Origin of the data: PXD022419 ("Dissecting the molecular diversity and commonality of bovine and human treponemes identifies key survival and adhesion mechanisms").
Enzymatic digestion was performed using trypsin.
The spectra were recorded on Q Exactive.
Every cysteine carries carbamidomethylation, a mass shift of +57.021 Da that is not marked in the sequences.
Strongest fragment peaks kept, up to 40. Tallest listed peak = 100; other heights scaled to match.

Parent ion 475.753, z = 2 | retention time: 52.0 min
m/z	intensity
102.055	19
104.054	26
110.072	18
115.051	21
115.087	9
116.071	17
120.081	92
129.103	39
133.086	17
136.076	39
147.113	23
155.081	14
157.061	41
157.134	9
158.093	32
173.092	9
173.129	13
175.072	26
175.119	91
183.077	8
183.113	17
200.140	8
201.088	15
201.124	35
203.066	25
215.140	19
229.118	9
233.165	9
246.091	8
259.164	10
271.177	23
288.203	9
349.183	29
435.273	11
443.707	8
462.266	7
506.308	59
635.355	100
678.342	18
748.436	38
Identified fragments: [(175.119, "y1 +R"), (288.203, "y2 +L"), (435.273, "y3 +F"), (506.308, "y4 +A"), (635.355, "y5 +E"), (748.436, "y6 +I"), (203.066, "b2 +SD"), (158.093, "y1-17"), (271.177, "y2-17"), (175.072, "a2"), (173.092, "int(EA-28)"), (183.077, "int(EA-18)"), (201.088, "int(EA)"), (201.124, "int(DI-28)"), (229.118, "int(DI)"), (102.055, "imm(E)"), (120.081, "imm(F)")]
Top candidate: SDIEAFLR, 99%
Intensity explained: 59%; Cleavages seen: 6 of 7